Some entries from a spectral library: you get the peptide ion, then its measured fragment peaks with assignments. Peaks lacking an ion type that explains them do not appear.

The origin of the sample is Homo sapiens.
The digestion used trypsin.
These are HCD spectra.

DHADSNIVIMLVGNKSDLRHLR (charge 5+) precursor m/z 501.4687
185.1647 | 14 internal IV-CO
213.1597 | 9 internal IV
217.1364 | 16 internal IM-CO
245.1309 | 12 internal IM
253.0923 | 5 b2
311.6136 | 2 b6-H2O^2
344.1991 | 3 internal VIM
347.7261 | 47 y5^2
358.2151 | 4 internal IML
377.1602 | 5 b7^2
426.6945 | 2 b8^2
432.2474 | 5 y11^3
439.1556 | 5 b4
469.9417 | 8 y12^3
508.1794 | 3 b5-H2O
513.6233 | 38 y13^3
526.1896 | 6 b5
551.3179 | 74 y14^3
551.6523 | 100 y14^3+i
584.3414 | 37 y15^3
584.6752 | 61 y15^3+i
598.3354 | 26 y10^2
622.2204 | 14 b6-H2O
640.2305 | 60 b6
647.8684 | 23 y11^2
704.4112 | 40 y12^2
736.2896 | 5 b7-NH3
753.3143 | 45 b7
769.9301 | 22 y13^2
770.4313 | 26 y13^2+i
852.3807 | 6 b8
Assignment confidence: 99%

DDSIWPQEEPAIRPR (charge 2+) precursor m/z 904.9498
159.0919 | 12 immonium W
175.1190 | 4 y1
203.0657 | 1 a2
226.1189 | 5 internal PQ
231.0613 | 6 b2
272.1718 | 15 y2
300.0827 | 16 b3-H2O
318.0935 | 21 b3
355.1611 | 6 internal PQE
403.1827 | 5 a4
411.2477 | 2 y3-NH3
412.1962 | 1 internal WPQ
413.1669 | 18 b4-H2O
419.7483 | 3 y7^2
428.2740 | 4 y3
431.1783 | 14 b4
484.2043 | 15 internal PQEE
484.2675 | 2 y8^2
596.8256 | 45 y10^2
617.2576 | 8 b5
681.3503 | 7 y11-NH3^2
689.8656 | 20 y11^2
692.4164 | 6 y6-NH3
709.4474 | 32 y6
746.4106 | 3 y12^2
746.9091 | 4 y12^2+i
789.9231 | 86 y13^2
790.4232 | 100 y13^2+i
821.4672 | 2 y7-NH3
838.4883 | 11 y7
847.4369 | 39 y14^2
847.9379 | 44 y14^2+i
895.9415 | 5 precursor-H2O^2
896.4412 | 17 precursor-NH3^2
967.5313 | 2 y8
1095.5938 | 2 y9
1100.4521 | 1 b9
1175.6211 | 25 y10-NH3
1192.6455 | 32 y10
1361.6886 | 5 y11-NH3
1378.7354 | 3 y11
1537.7256 | 2 b13
Assignment confidence: 99%